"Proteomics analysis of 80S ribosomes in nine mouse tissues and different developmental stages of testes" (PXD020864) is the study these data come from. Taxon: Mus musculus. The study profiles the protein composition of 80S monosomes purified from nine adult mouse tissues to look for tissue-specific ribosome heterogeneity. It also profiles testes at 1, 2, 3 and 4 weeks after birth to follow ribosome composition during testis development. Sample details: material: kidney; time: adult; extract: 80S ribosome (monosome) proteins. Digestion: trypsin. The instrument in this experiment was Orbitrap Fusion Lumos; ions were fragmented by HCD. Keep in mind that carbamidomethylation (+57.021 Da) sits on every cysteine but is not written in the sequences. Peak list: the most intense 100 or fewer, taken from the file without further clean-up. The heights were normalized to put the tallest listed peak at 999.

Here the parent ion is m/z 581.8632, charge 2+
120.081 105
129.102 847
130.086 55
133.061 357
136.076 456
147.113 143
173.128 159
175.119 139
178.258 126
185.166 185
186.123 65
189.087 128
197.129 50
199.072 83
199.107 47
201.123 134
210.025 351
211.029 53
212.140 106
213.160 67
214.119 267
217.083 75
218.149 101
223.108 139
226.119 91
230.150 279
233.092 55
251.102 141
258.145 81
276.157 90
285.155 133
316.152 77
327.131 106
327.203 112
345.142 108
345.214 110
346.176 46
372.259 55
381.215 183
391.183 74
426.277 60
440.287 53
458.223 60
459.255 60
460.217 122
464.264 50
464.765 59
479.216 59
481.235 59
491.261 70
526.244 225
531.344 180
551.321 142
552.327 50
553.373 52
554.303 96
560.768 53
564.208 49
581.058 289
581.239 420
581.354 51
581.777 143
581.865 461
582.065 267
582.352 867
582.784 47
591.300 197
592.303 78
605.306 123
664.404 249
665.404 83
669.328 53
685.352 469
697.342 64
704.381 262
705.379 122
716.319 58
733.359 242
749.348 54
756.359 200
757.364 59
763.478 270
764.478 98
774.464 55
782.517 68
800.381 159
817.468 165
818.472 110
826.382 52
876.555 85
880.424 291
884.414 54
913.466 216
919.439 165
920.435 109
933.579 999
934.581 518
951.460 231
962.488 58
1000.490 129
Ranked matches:
1. TKGLVLGIYAK - 0.99
Elemental formula: C55H95N13O14
Explained intensity: 34%
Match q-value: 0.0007
Protein's organism: Mus musculus
Termini: one end was not made by the enzyme
Residues whose order the peaks leave open: G7-I8
Explained peaks:
129.102 y1-18
130.086 y1-17
136.076 Y immonium
147.113 y1
201.123 y2-17
212.140 b2-18
218.149 y2
230.150 b2
381.215 y3
531.344 y10^2
551.321 y5
552.327 y5 iso1
581.865 precursor^2
664.404 y6
665.404 y6 iso1
763.478 y7
764.478 y7 iso1
782.517 b8
876.555 y8
933.579 y9
934.581 y9 iso1